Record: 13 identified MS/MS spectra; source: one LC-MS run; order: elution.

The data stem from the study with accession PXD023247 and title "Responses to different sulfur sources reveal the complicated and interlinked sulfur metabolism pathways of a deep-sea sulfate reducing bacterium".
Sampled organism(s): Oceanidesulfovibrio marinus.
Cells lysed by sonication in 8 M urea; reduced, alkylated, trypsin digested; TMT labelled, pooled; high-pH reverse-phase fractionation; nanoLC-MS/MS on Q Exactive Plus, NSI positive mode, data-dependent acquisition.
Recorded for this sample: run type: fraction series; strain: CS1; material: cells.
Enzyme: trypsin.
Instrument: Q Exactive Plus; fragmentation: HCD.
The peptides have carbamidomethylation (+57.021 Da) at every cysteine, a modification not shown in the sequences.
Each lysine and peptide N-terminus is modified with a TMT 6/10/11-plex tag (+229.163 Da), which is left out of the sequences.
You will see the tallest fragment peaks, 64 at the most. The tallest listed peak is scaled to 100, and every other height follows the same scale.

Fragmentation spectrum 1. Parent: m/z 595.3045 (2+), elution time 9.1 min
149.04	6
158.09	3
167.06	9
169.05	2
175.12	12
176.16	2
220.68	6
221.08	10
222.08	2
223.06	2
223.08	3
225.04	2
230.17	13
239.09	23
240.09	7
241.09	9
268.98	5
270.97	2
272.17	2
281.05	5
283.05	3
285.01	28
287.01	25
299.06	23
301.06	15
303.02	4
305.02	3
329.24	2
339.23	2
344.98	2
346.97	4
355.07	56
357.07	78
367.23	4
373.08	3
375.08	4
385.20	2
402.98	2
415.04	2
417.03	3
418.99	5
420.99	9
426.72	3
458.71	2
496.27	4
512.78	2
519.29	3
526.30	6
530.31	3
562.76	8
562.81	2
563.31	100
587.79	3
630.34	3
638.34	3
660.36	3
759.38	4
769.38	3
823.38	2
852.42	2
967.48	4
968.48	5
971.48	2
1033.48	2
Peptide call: HEAAMM[+15.9949]VR
Confidence: 90%
Mods: oxidation on M6; Neutral mass: 1188.594 Da; Residues the ladder does not order: none
Interpreted peaks: 175.12 = y1+ | 823.38 = y7+ | 367.23 = b1+ | 496.27 = b2+ | 638.34 = b4+ | 769.38 = b5+ | 385.20 = b5++ | 458.71 = b6++ | 158.09 = y1-NH3+ | 630.34 = y6-CH4SO+ | 759.38 = y7-CH4SO+ | 852.42 = b6-CH4SO+ | 339.23 = a1+ | 563.31 = prec-CH4SO++ | 230.17 = intact tag

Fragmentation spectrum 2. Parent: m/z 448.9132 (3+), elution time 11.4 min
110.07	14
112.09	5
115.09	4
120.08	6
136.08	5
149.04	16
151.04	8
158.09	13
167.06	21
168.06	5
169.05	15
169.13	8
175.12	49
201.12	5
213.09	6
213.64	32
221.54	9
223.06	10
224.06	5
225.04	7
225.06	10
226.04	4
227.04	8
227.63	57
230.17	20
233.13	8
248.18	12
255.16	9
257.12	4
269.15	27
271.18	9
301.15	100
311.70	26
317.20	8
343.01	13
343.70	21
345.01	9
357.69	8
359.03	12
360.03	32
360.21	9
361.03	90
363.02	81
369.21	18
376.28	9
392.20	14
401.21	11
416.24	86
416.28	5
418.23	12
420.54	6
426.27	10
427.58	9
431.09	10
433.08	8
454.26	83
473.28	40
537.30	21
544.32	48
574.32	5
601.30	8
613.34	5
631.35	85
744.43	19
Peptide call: SHM[+15.9949]ISAGGAIR
Confidence: 99%
Mods: oxidation on M3; Neutral mass: 1343.718 Da; Residues the ladder does not order: G7-I10
Interpreted peaks: 175.12 = y1+ | 473.28 = y5+ | 544.32 = y6+ | 631.35 = y7+ | 744.43 = y8+ | 317.20 = b1+ | 454.26 = b2+ | 227.63 = b2++ | 601.30 = b3+ | 301.15 = b3++ | 357.69 = b4++ | 401.21 = b5++ | 158.09 = y1-NH3+ | 271.18 = y2-NH3+ | 613.34 = y7-H2O+ | 537.30 = b3-CH4SO+ | 392.20 = b5-H2O++ | 426.27 = a2+ | 427.58 = prec-CH4SO+++ | 201.12 = IS internal | 257.12 = AGGA internal | 110.07 = H immonium | 112.09 = R-NH3 immonium | 230.17 = intact tag

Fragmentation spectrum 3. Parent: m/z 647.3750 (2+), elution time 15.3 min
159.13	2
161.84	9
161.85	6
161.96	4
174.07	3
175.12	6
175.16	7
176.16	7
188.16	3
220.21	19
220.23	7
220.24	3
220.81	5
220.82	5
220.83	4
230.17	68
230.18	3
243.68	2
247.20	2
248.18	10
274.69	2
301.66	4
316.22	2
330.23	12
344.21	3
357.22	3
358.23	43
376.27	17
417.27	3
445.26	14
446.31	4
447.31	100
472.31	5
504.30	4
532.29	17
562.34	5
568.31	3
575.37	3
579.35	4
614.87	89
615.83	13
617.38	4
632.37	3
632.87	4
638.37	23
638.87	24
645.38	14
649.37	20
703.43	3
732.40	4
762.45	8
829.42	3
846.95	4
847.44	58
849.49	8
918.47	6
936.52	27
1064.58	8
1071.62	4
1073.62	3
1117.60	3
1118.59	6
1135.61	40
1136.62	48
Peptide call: QSSISDAK
Confidence: 99%
Mods: only the fixed ones; Neutral mass: 1292.735 Da; Residues the ladder does not order: none
Interpreted peaks: 376.27 = y1+ | 447.31 = y2+ | 562.34 = y3+ | 649.37 = y4+ | 762.45 = y5+ | 849.49 = y6+ | 936.52 = y7+ | 358.23 = b1+ | 445.26 = b2+ | 532.29 = b3+ | 645.38 = b4+ | 732.40 = b5+ | 847.44 = b6+ | 918.47 = b7+ | 829.42 = b6-H2O+ | 330.23 = a1+ | 417.27 = a2+ | 504.30 = a3+ | 617.38 = a4+ | 638.37 = prec-H2O++ | 638.87 = prec-NH3++ | 230.17 = intact tag

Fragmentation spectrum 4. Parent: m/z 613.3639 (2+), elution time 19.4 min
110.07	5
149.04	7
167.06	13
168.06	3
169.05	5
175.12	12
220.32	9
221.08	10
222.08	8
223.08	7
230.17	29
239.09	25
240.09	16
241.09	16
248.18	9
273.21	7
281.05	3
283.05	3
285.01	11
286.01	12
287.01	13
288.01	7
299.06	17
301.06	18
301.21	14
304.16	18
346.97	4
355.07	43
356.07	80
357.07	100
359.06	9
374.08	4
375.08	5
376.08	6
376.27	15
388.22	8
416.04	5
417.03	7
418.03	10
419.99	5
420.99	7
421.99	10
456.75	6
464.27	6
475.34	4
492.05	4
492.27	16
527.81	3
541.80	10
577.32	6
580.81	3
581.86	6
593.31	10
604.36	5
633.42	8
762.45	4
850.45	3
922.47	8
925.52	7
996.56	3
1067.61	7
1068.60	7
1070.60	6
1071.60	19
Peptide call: AYEGTVK
Confidence: 90%
Mods: only the fixed ones; Neutral mass: 1224.713 Da; Residues the ladder does not order: G4-T5
Interpreted peaks: 376.27 = y1+ | 475.34 = y2+ | 633.42 = y4+ | 762.45 = y5+ | 925.52 = y6+ | 301.21 = b1+ | 464.27 = b2+ | 593.31 = b3+ | 850.45 = b6+ | 273.21 = a1+ | 604.36 = prec-H2O++ | 230.17 = intact tag

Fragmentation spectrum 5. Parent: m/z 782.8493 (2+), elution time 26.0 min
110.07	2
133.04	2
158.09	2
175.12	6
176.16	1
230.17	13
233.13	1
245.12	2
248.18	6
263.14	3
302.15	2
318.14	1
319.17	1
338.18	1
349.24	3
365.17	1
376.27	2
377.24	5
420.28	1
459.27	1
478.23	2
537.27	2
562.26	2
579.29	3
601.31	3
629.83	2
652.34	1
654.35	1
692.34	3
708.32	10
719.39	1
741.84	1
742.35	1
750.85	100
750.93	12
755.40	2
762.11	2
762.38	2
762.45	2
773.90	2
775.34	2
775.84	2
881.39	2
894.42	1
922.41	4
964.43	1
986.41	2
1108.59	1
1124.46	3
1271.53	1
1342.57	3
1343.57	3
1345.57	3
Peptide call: FCM[+15.9949]AACPYGSR
Confidence: 90%
Mods: oxidation on M3; Neutral mass: 1563.684 Da; Residues the ladder does not order: A4-C6, P7-Y8, G9-S10
Interpreted peaks: 175.12 = y1+ | 319.17 = y3+ | 579.29 = y5+ | 881.39 = y8+ | 377.24 = b1+ | 537.27 = b2+ | 986.41 = b6+ | 158.09 = y1-NH3+ | 245.12 = y2-NH3+ | 302.15 = y3-NH3+ | 562.26 = y5-NH3+ | 964.43 = y9-CH4SO+ | 1124.46 = y10-CH4SO+ | 762.38 = b5-CH4SO+ | 922.41 = b6-CH4SO+ | 349.24 = a1+ | 750.85 = prec-CH4SO++ | 133.04 = C(cam) immonium | 230.17 = intact tag

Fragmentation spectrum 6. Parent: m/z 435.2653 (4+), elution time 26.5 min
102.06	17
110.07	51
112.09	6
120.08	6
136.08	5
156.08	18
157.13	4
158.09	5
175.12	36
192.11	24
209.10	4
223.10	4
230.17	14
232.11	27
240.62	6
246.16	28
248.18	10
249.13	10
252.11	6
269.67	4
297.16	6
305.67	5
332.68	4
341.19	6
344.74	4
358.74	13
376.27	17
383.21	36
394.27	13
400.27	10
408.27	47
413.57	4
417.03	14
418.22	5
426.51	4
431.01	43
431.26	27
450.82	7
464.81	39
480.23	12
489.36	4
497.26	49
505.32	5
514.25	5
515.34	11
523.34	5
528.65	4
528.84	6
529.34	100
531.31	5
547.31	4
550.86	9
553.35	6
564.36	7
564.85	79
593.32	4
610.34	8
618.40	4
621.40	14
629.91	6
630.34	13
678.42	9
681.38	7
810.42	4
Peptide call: EKVIEALNHAR
Confidence: 99%
Mods: only the fixed ones; Neutral mass: 1737.032 Da; Residues the ladder does not order: E1-K2
Interpreted peaks: 175.12 = y1+ | 246.16 = y2+ | 383.21 = y3+ | 192.11 = y3++ | 497.26 = y4+ | 249.13 = y4++ | 610.34 = y5+ | 305.67 = y5++ | 681.38 = y6+ | 341.19 = y6++ | 810.42 = y7+ | 358.74 = b2++ | 408.27 = b3++ | 464.81 = b4++ | 529.34 = b5++ | 564.85 = b6++ | 621.40 = b7++ | 678.42 = b8++ | 158.09 = y1-NH3+ | 480.23 = y4-NH3+ | 240.62 = y4-NH3++ | 593.32 = y5-NH3+ | 297.16 = y5-NH3++ | 332.68 = y6-NH3++ | 431.01 = prec-NH3++++ | 209.10 = HA internal | 252.11 = NH internal | 102.06 = E immonium | 110.07 = H immonium | 112.09 = R-NH3 immonium | 230.17 = intact tag | 431.26 = prec-NH3++++ iso1

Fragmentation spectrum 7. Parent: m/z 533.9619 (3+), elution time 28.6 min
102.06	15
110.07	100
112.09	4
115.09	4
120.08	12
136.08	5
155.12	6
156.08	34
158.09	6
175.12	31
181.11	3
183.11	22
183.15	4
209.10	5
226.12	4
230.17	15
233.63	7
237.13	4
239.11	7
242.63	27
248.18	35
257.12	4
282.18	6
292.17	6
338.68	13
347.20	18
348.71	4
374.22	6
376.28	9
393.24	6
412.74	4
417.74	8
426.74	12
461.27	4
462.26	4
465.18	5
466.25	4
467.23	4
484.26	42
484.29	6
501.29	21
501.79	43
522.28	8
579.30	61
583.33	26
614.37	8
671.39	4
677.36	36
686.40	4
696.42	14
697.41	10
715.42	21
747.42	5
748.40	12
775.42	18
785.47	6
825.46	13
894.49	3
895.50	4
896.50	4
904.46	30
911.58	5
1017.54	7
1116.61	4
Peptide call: YEGPVELVHTAR
Confidence: 99%
Mods: only the fixed ones; Neutral mass: 1598.864 Da; Residues the ladder does not order: P4-V5, T10-A11
Interpreted peaks: 175.12 = y1+ | 347.20 = y3+ | 484.26 = y4+ | 242.63 = y4++ | 583.33 = y5+ | 292.17 = y5++ | 696.42 = y6+ | 348.71 = y6++ | 825.46 = y7+ | 393.24 = b1+ | 522.28 = b2+ | 579.30 = b3+ | 775.42 = b5+ | 904.46 = b6+ | 1017.54 = b7+ | 1116.61 = b8+ | 158.09 = y1-NH3+ | 466.25 = y4-H2O+ | 233.63 = y4-H2O++ | 747.42 = a5+ | 237.13 = VH internal | 239.11 = HT internal | 102.06 = E immonium | 110.07 = H immonium | 112.09 = R-NH3 immonium | 136.08 = Y immonium | 230.17 = intact tag

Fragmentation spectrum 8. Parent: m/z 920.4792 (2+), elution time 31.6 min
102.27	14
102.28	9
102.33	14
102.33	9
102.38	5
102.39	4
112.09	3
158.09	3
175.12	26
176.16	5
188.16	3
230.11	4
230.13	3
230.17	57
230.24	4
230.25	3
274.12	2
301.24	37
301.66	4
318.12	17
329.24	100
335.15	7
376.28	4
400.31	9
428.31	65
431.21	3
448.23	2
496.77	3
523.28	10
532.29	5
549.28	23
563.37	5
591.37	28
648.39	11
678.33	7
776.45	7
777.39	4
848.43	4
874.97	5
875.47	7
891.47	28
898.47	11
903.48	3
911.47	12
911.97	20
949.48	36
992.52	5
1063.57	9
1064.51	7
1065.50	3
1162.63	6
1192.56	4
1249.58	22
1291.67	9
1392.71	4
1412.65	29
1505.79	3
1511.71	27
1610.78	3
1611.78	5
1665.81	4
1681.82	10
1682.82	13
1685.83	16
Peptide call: VVYGQDTAVETICR
Confidence: 99%
Mods: only the fixed ones; Neutral mass: 1838.944 Da; Residues the ladder does not order: none
Interpreted peaks: 175.12 = y1+ | 335.15 = y2+ | 448.23 = y3+ | 549.28 = y4+ | 678.33 = y5+ | 777.39 = y6+ | 848.43 = y7+ | 949.48 = y8+ | 1064.51 = y9+ | 1192.56 = y10+ | 1249.58 = y11+ | 1412.65 = y12+ | 1511.71 = y13+ | 329.24 = b1+ | 428.31 = b2+ | 591.37 = b3+ | 648.39 = b4+ | 776.45 = b5+ | 891.47 = b6+ | 992.52 = b7+ | 1063.57 = b8+ | 1162.63 = b9+ | 1291.67 = b10+ | 1392.71 = b11+ | 1505.79 = b12+ | 158.09 = y1-NH3+ | 318.12 = y2-NH3+ | 431.21 = y3-NH3+ | 301.24 = a1+ | 400.31 = a2+ | 563.37 = a3+ | 911.47 = prec-H2O++ | 911.97 = prec-NH3++ | 274.12 = IC internal | 112.09 = R-NH3 immonium | 230.17 = intact tag

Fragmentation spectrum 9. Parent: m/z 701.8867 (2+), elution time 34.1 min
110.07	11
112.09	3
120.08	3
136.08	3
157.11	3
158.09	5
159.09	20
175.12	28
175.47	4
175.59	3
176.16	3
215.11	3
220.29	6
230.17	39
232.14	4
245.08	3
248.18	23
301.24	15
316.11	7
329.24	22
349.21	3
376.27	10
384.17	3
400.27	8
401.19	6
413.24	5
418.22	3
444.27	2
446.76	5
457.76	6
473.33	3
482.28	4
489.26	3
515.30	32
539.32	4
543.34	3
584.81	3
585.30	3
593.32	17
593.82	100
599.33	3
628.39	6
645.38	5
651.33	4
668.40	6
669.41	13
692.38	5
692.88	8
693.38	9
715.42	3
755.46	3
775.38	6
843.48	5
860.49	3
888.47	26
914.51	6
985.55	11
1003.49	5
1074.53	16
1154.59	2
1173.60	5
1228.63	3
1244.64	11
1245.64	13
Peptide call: VADISQAAWGR
Confidence: 99%
Mods: only the fixed ones; Neutral mass: 1401.759 Da; Residues the ladder does not order: none
Interpreted peaks: 175.12 = y1+ | 232.14 = y2+ | 418.22 = y3+ | 489.26 = y4+ | 775.38 = y7+ | 888.47 = y8+ | 1003.49 = y9+ | 1074.53 = y10+ | 329.24 = b1+ | 400.27 = b2+ | 515.30 = b3+ | 628.39 = b4+ | 715.42 = b5+ | 843.48 = b6+ | 914.51 = b7+ | 985.55 = b8+ | 157.11 = y1-H2O+ | 158.09 = y1-NH3+ | 215.11 = y2-NH3+ | 401.19 = y3-NH3+ | 301.24 = a1+ | 692.88 = prec-H2O++ | 112.09 = R-NH3 immonium | 159.09 = W immonium | 230.17 = intact tag

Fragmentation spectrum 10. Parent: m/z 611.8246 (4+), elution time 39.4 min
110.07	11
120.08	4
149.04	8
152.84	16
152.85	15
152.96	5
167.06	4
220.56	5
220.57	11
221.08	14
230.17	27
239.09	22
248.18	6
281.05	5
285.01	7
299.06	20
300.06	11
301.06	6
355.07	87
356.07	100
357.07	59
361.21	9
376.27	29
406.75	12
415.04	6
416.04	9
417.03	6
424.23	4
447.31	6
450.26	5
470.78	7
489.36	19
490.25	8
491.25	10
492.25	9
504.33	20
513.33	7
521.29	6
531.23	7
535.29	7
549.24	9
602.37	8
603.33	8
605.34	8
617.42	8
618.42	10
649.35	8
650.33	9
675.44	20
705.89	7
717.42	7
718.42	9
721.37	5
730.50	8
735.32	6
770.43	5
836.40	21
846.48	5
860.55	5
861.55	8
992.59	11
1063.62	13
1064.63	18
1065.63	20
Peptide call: GYAEADPTLDIEGIDAAHK
Confidence: 90%
Mods: only the fixed ones; Neutral mass: 2443.269 Da; Residues the ladder does not order: G1-A3, P7-T8, D10-I11, G13-I14, D15-A17
Interpreted peaks: 376.27 = y1+ | 513.33 = y2+ | 770.43 = y5+ | 470.78 = y7++ | 535.29 = y8++ | 649.35 = y10++ | 705.89 = y11++ | 521.29 = b3+ | 650.33 = b4+ | 721.37 = b5+ | 836.40 = b6+ | 110.07 = H immonium | 230.17 = intact tag
Probable co-eluting peptide: MELLGAK (2+), giving 447.31 = y2+ | 490.25 = b2+ | 504.33 = y3+ | 603.33 = b3+ | 617.42 = y4+ | 730.50 = y5+

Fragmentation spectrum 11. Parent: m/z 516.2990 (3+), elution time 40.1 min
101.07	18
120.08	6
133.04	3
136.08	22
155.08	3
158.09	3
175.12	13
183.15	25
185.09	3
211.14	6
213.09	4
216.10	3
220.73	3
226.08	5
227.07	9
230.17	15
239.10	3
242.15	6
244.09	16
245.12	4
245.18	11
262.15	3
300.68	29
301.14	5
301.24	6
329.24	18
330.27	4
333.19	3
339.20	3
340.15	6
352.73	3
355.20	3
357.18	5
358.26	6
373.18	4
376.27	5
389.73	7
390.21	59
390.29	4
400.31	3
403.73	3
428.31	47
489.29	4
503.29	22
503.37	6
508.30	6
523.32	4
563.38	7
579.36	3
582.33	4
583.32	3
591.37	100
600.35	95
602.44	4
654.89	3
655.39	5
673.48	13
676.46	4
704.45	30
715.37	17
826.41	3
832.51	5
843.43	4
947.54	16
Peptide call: VVYLQDPIGASR
Confidence: 99%
Mods: only the fixed ones; Neutral mass: 1545.875 Da; Residues the ladder does not order: none
Interpreted peaks: 175.12 = y1+ | 262.15 = y2+ | 333.19 = y3+ | 390.21 = y4+ | 503.29 = y5+ | 600.35 = y6+ | 300.68 = y6++ | 715.37 = y7+ | 843.43 = y8+ | 329.24 = b1+ | 428.31 = b2+ | 591.37 = b3+ | 704.45 = b4+ | 832.51 = b5+ | 947.54 = b6+ | 158.09 = y1-NH3+ | 245.12 = y2-NH3+ | 373.18 = y4-NH3+ | 582.33 = y6-H2O+ | 583.32 = y6-NH3+ | 826.41 = y8-NH3+ | 301.24 = a1+ | 400.31 = a2+ | 563.38 = a3+ | 676.46 = a4+ | 183.15 = PI-CO internal | 185.09 = DP-CO internal | 211.14 = PI internal | 213.09 = DP internal | 216.10 = GAS internal | 242.15 = LQ internal | 244.09 = QD internal | 339.20 = PIGA internal | 357.18 = LQD internal | 101.07 = Q immonium | 136.08 = Y immonium | 230.17 = intact tag

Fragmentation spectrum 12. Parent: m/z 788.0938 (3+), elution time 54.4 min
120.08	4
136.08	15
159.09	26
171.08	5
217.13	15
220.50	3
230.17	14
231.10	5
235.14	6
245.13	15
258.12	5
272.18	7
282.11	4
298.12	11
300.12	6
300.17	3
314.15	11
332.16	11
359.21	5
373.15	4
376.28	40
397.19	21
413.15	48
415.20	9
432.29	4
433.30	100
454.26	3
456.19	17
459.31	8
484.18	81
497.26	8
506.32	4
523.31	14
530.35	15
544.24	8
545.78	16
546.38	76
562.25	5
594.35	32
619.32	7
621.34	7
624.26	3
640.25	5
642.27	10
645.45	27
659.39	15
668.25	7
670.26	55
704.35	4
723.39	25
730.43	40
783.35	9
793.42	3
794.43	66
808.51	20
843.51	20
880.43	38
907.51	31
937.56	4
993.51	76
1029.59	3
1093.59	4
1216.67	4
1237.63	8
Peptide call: YLDGSDLPFSTEYVIGK
Confidence: 99%
Mods: only the fixed ones; Neutral mass: 2361.260 Da; Residues the ladder does not order: Y1-L2, G4-D6, P8-F9, S10-T11
Interpreted peaks: 376.28 = y1+ | 433.30 = y2+ | 546.38 = y3+ | 645.45 = y4+ | 808.51 = y5+ | 937.56 = y6+ | 506.32 = b2+ | 621.34 = b3+ | 880.43 = b6+ | 993.51 = b7+ | 1237.63 = b9+ | 314.15 = PFS-H2O internal | 332.16 = PFS internal | 562.25 = PFSTE internal | 120.08 = F immonium | 136.08 = Y immonium | 230.17 = intact tag

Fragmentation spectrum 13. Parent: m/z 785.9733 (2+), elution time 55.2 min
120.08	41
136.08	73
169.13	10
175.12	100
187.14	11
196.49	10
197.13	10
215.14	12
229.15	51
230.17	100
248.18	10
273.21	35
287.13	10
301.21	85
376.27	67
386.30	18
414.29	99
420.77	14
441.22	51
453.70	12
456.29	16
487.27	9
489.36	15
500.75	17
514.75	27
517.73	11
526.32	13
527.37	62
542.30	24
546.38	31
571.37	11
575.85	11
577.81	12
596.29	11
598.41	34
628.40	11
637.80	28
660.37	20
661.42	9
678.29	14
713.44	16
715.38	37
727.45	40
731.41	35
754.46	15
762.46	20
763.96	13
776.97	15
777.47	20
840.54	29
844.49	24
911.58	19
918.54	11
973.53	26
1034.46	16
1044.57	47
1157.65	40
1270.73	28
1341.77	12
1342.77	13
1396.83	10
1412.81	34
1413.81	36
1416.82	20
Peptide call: ALLAELAGTVVER
Confidence: 99%
Mods: only the fixed ones; Neutral mass: 1569.932 Da; Residues the ladder does not order: G8-E12
Interpreted peaks: 175.12 = y1+ | 660.37 = y6+ | 731.41 = y7+ | 844.49 = y8+ | 973.53 = y9+ | 487.27 = y9++ | 1044.57 = y10+ | 1157.65 = y11+ | 1270.73 = y12+ | 301.21 = b1+ | 414.29 = b2+ | 527.37 = b3+ | 598.41 = b4+ | 727.45 = b5+ | 840.54 = b6+ | 911.58 = b7+ | 1396.83 = b12+ | 287.13 = y2-NH3+ | 273.21 = a1+ | 386.30 = a2+ | 776.97 = prec-H2O++ | 230.17 = intact tag | 777.47 = prec-H2O++ iso1